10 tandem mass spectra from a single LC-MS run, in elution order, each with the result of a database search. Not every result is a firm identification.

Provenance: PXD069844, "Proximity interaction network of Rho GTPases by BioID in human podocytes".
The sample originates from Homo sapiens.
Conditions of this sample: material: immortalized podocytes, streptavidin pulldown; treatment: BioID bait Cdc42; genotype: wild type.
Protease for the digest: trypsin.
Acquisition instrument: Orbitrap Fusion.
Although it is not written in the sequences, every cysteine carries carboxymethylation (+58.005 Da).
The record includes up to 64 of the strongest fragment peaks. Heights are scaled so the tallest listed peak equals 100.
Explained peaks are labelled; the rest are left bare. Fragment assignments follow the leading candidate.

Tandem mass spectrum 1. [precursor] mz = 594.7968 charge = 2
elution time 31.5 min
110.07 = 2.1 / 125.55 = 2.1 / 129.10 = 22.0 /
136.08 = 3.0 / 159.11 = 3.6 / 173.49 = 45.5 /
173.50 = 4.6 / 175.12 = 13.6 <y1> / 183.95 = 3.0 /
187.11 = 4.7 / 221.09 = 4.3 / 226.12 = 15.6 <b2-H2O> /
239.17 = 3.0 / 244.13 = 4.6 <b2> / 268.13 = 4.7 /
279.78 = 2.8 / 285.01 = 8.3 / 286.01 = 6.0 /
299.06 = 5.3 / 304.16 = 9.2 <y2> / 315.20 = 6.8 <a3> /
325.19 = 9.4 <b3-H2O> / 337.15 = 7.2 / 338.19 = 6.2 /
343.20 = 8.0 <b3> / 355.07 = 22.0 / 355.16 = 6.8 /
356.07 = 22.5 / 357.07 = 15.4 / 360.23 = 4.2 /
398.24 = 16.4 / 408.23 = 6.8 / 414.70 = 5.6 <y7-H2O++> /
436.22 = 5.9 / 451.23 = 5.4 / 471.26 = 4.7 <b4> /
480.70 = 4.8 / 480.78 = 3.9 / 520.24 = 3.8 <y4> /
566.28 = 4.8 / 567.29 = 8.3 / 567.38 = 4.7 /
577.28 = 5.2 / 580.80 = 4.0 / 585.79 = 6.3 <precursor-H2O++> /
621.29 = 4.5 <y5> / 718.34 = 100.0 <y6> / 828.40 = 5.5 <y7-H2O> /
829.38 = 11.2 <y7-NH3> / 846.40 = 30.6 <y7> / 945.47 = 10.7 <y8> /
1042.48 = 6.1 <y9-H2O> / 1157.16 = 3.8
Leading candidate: KS[+27.9949]VQPTSEER
Assignment confidence: favoured, 75%
Could also be: [+27.9949]-KSVQPTSEER (outside chance, 5%); K[+27.9949]SVQPTSEER (outside chance, 5%)
The peaks do not settle the modification site.
Species: Homo sapiens

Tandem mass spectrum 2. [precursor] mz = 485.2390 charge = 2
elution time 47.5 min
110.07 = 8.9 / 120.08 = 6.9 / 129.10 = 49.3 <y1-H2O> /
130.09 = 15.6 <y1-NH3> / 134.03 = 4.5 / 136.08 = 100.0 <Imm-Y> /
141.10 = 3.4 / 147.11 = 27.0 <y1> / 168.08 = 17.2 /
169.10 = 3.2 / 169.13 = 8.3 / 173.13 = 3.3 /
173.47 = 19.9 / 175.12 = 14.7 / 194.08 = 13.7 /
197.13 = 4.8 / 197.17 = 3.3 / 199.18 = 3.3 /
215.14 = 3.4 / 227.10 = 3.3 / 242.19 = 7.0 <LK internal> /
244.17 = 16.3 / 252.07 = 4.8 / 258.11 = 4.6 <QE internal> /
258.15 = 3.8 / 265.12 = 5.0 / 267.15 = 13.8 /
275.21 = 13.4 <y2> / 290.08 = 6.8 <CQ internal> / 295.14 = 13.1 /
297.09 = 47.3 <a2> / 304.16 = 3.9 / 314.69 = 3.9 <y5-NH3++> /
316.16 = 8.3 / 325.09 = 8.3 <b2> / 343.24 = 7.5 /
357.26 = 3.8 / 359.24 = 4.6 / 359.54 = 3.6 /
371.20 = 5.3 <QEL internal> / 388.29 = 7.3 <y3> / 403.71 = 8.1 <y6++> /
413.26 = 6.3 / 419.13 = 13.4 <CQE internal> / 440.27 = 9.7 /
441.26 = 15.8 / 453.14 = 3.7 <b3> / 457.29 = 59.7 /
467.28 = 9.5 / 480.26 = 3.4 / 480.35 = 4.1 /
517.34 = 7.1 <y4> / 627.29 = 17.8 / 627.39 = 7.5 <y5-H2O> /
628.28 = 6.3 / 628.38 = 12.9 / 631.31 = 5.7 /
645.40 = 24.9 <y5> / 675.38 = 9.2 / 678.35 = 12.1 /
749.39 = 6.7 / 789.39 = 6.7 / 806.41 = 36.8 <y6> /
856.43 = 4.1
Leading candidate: YCQELKK
Assignment confidence: secure, 99%
Theoretical neutral mass: 968.4637 Da
Species: Homo sapiens
Cleavage: one end was not made by the enzyme
Residues whose order the peaks leave open: none

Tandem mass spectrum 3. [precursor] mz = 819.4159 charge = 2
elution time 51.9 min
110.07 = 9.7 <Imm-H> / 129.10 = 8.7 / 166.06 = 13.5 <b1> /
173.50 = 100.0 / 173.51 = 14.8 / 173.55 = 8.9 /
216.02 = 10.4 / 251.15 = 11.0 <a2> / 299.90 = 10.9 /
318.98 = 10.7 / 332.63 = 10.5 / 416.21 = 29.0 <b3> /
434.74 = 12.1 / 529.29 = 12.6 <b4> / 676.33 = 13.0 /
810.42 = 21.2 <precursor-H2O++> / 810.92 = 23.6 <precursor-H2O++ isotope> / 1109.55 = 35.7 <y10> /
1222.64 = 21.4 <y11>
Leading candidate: [+27.9949]-HIHITQATETTTTR
Assignment confidence: outside chance, 35%

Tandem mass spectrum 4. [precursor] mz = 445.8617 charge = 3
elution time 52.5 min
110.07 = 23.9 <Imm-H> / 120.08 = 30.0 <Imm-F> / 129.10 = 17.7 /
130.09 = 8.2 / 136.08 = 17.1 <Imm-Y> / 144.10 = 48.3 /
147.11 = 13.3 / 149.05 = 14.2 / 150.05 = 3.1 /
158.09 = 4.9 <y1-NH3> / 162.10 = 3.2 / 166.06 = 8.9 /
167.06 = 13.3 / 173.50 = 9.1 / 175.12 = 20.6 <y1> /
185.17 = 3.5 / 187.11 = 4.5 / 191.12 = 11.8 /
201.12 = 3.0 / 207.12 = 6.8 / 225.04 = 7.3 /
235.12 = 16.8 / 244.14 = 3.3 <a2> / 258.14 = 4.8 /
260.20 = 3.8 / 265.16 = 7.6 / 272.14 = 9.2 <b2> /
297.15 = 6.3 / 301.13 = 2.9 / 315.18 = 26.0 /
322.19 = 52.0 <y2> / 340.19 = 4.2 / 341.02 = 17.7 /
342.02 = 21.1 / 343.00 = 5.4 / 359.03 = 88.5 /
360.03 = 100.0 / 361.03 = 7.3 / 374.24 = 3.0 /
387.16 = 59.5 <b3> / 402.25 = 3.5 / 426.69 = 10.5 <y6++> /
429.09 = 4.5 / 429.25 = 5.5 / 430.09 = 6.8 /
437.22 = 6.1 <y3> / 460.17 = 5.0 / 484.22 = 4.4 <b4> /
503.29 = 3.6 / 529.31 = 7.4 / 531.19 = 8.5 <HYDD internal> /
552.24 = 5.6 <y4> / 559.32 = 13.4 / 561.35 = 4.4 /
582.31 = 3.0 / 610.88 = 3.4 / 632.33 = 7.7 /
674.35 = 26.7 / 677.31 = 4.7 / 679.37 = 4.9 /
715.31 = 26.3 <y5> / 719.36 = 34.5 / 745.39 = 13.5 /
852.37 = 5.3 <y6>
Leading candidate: S[+27.9949]RDPHYDDFR
Assignment confidence: uncertain, 50%
Could also be: [+27.9949]-SRDPHYDDFR (outside chance, 25%)
The peaks do not settle the modification site.

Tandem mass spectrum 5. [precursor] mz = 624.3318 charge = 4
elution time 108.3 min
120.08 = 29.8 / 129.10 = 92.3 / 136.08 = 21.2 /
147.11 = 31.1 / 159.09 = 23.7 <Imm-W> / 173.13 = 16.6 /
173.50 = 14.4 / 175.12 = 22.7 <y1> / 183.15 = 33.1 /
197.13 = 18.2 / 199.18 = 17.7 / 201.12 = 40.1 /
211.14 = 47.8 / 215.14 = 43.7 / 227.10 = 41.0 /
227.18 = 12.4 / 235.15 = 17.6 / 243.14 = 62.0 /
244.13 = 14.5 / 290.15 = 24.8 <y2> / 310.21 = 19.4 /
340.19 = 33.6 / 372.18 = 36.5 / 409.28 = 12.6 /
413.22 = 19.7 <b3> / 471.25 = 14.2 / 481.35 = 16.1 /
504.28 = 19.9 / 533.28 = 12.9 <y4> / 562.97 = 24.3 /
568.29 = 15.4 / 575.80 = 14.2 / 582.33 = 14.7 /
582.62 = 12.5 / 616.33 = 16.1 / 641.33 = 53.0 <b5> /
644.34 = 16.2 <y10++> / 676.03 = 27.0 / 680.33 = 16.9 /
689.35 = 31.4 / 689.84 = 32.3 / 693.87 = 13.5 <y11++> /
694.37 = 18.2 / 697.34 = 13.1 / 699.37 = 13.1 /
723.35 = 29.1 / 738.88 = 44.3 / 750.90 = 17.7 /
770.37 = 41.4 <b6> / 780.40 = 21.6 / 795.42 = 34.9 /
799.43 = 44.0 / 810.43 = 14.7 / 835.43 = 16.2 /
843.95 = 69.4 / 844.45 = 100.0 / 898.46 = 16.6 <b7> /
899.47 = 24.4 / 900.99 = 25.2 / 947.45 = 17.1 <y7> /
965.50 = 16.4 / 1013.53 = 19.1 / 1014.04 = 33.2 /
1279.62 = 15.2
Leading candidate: [+27.9949]-RLDIDEKPLVVQLNWNKDDR
Assignment confidence: outside chance, 35%

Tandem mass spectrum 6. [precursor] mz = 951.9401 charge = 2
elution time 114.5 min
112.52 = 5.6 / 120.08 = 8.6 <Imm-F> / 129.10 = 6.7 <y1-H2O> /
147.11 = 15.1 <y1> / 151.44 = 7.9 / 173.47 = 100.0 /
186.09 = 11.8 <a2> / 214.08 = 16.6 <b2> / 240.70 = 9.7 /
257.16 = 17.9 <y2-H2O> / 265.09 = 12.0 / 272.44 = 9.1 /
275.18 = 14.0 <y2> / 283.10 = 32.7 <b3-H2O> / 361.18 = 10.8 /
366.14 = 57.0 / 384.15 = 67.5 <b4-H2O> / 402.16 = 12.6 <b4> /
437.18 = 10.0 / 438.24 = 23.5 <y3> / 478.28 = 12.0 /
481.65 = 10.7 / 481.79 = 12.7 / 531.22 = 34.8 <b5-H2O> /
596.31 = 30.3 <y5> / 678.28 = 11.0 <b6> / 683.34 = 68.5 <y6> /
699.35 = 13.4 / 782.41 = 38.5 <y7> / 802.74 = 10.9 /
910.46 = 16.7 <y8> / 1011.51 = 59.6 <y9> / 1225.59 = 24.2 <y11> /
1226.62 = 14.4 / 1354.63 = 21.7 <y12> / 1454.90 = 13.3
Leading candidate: [+27.9949]-NASTFEDVTQVSSAYQK
Assignment confidence: probable, 85%
Theoretical neutral mass: 1901.8643 Da
Species: Homo sapiens
Residues whose order the peaks leave open: N1-A2, S3-T4, D7-V8, S13-A14

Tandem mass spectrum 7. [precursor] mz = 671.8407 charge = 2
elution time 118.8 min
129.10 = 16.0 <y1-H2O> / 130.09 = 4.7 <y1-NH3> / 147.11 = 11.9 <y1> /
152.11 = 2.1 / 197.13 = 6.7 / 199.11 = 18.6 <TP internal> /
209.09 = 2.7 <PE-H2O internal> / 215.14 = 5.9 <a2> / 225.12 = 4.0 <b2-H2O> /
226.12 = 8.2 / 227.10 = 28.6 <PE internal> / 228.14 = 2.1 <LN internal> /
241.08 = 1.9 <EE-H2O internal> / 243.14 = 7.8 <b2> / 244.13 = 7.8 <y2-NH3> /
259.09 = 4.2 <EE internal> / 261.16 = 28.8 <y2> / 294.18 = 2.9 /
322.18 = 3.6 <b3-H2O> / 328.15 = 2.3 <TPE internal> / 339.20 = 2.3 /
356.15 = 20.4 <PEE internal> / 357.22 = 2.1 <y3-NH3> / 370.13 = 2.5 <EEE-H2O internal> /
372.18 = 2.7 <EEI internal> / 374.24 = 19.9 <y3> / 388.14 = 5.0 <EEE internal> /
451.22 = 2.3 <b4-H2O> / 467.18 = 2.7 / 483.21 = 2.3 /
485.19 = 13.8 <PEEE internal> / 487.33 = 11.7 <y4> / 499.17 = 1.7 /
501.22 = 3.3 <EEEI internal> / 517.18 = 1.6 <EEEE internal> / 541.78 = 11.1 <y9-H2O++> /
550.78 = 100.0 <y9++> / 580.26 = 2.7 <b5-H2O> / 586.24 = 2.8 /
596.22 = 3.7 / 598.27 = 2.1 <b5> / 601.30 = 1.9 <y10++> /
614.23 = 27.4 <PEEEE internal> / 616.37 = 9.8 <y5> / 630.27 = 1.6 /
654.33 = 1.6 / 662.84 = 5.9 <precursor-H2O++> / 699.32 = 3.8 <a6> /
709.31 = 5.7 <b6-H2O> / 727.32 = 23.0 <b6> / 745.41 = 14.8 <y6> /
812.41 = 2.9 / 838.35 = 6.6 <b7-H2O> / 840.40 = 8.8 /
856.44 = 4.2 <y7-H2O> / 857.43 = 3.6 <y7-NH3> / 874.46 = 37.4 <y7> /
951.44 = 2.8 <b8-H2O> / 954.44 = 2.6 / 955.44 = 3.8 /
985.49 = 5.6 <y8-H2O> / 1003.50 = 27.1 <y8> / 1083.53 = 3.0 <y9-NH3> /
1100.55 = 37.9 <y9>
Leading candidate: [+27.9949]-LTPEEEEILNK
Assignment confidence: favoured, 75%

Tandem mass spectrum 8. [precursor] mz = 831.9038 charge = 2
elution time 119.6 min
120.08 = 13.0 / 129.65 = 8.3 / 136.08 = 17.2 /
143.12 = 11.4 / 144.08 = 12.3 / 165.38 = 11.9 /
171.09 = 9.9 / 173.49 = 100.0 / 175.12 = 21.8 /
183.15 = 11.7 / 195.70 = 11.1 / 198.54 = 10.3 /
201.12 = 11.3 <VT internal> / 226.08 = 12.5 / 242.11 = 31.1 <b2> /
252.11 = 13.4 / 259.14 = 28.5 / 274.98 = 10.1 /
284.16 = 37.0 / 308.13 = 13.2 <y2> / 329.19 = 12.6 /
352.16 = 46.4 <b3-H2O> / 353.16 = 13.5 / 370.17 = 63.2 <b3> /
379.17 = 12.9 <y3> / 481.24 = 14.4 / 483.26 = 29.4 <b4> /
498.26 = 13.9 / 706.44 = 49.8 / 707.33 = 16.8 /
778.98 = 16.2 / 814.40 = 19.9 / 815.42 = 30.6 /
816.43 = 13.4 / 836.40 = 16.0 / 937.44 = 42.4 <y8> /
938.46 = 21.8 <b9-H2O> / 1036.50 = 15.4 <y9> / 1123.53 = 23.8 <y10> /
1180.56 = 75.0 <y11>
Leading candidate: [+27.9949]-VNQIGSVTESLQACK
Assignment confidence: probable, 90%
Theoretical neutral mass: 1661.7931 Da
Residues whose order the peaks leave open: V1-N2, T8-Q12, C14-K15

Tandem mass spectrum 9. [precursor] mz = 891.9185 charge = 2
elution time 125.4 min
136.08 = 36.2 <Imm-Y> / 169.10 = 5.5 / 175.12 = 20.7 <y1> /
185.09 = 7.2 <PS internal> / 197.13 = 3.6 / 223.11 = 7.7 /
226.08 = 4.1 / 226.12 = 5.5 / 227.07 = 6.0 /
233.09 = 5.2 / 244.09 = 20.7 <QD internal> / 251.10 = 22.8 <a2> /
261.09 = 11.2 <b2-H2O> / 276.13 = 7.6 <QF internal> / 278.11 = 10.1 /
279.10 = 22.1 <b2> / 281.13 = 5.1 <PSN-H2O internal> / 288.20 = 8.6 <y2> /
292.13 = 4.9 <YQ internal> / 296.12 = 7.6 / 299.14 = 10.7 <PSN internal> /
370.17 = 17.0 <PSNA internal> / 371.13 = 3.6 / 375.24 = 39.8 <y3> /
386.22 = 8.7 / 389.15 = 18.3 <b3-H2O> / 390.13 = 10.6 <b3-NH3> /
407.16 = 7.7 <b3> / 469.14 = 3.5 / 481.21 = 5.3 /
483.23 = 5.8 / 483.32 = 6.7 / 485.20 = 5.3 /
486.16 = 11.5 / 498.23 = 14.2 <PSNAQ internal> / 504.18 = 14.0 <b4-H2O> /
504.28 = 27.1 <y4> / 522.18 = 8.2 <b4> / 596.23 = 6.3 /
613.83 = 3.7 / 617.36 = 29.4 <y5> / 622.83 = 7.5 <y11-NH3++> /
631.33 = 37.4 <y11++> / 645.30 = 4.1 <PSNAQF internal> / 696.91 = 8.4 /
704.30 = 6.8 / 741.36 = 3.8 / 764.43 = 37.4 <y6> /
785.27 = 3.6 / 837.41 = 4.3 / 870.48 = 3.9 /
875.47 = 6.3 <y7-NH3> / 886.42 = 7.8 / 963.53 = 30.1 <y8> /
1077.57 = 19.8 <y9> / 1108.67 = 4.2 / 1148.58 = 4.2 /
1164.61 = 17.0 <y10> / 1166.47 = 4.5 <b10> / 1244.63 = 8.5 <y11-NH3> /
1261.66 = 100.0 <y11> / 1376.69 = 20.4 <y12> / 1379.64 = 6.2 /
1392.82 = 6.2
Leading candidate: S[+27.9949]YQDPSNAQFLESIR
Assignment confidence: uncertain, 55%
Could also be: [+27.9949]-SYQDPSNAQFLESIR (outside chance, 20%)
The peaks do not settle the modification site.

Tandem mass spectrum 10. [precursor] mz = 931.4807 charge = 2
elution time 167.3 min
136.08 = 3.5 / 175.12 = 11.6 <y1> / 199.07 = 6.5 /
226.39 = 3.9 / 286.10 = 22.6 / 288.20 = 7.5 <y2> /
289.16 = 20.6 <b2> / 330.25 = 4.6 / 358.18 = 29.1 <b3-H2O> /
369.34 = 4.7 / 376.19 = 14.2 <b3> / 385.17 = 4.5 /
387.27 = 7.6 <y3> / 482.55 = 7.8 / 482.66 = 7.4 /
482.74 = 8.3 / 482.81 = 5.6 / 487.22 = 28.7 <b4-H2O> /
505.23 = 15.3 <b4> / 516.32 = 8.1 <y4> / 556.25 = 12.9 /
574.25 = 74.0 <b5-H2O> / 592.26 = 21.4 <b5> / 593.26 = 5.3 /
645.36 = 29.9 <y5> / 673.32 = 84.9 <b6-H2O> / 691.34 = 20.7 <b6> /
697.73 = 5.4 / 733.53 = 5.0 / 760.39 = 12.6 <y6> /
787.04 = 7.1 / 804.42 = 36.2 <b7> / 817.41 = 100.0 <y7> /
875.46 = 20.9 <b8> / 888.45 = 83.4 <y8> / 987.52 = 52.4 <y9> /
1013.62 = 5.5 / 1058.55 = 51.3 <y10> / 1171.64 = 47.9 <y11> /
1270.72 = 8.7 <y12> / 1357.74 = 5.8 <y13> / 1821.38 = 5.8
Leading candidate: [+27.9949]-FLSESVLAVAGDEEVIR
Assignment confidence: probable, 90%
Theoretical neutral mass: 1860.9469 Da
Species: Homo sapiens
Residues whose order the peaks leave open: F1-L2